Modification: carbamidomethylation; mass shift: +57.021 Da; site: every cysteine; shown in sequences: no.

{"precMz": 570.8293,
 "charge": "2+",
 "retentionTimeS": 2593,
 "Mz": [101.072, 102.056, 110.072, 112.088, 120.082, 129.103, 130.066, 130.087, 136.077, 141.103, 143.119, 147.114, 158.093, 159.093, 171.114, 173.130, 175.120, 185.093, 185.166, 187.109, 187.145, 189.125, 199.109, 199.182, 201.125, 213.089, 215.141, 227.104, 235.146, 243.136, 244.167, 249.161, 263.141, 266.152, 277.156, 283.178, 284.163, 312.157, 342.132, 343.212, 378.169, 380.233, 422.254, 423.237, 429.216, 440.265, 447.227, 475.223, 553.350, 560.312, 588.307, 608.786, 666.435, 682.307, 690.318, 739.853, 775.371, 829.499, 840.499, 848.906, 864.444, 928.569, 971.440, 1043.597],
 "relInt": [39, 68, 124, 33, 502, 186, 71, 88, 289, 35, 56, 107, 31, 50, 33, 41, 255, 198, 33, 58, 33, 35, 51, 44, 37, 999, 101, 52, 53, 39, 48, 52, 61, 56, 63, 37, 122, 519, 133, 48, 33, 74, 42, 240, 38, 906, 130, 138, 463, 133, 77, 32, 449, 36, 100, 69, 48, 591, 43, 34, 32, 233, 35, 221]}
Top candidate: PDVYLLPPAR, near certain
Mods: none
Error: +8.9 ppm
Explained intensity: 71%
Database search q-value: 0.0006
Explained peaks: imm(R-NH3) = 112.088; imm(Y) = 136.077; y1-NH3 = 158.093; y1 = 175.120; a2 = 185.093; b2 = 213.089; VY-CO internal = 235.146; YL-CO internal = 249.161; VY internal = 263.141; PPA internal = 266.152; YL internal = 277.156; a3 = 284.163; b3 = 312.157; y3 = 343.212; DVY internal = 378.169; y4-H2O = 422.254; y4-NH3 = 423.237; y4 = 440.265; a4 = 447.227; b4 = 475.223; y5 = 553.350; a5 = 560.312; b5 = 588.307; y6 = 666.435; y7 = 829.499; y8 = 928.569; y9 = 1043.597

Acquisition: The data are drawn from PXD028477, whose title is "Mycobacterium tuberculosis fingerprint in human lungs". Species in the dataset: Homo sapiens and Mycobacterium tuberculosis H37Rv. Experimental condition: material: exhaled breath condensate; extract: total protein, trypsin digest. Digestion was done with trypsin. Measured on Q Exactive HF-X.